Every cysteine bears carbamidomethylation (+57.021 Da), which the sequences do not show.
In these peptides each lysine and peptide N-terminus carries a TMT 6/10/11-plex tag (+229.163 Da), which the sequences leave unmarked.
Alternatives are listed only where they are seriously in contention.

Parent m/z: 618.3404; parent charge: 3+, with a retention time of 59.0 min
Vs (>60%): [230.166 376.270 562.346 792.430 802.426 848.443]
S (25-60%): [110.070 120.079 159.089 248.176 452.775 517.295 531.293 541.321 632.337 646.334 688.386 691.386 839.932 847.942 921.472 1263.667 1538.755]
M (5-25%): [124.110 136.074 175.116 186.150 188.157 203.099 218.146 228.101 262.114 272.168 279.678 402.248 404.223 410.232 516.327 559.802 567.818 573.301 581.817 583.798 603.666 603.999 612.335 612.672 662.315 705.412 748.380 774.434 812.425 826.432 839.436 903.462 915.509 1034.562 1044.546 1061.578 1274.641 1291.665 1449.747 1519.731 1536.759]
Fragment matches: 376.270: y1, 562.346: y2, 691.386: y3, 792.430: y4, 921.472: y5, 1034.562: y6, 402.248: b2, 279.678: b3++, 705.412: b4, 410.232: b5++, 1061.578: b7, 531.293: b7++, 581.817: b8++, 1291.665: b9, 646.334: b9++, 903.462: y5-H2O, 541.321: b3-NH3, 688.386: b4-NH3, 802.426: b5-NH3, 915.509: b6-NH3, 1044.546: b7-NH3, 573.301: b8-NH3++, 1274.641: b9-NH3, 1263.667: a9, 612.335: precursor-H2O+++, 262.114: FN internal, 120.079: immonium F, 159.089: immonium W, 230.166: tag ion, 612.672: precursor-H2O+++ iso1
Shortlist: {"ATRFNLETEWK": "99%"}
Modifications: only the fixed ones; Error: -13.8 ppm; Share of listed intensity explained: 57%; Cleavages seen: 9 of 10; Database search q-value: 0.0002; Precursor neutral mass: 1851.999 Da

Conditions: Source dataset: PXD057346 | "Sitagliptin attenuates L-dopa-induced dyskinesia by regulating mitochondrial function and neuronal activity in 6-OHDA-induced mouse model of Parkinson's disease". Taxonomy: Mus musculus. Sample conditions: run type: fraction series; material: striatum; mixed conditions: vehicle + L-dopa and sitagliptin + L-dopa; fraction: fraction 07. Proteins were cut into peptides with trypsin. Acquired on Orbitrap Exploris 240 with HCD.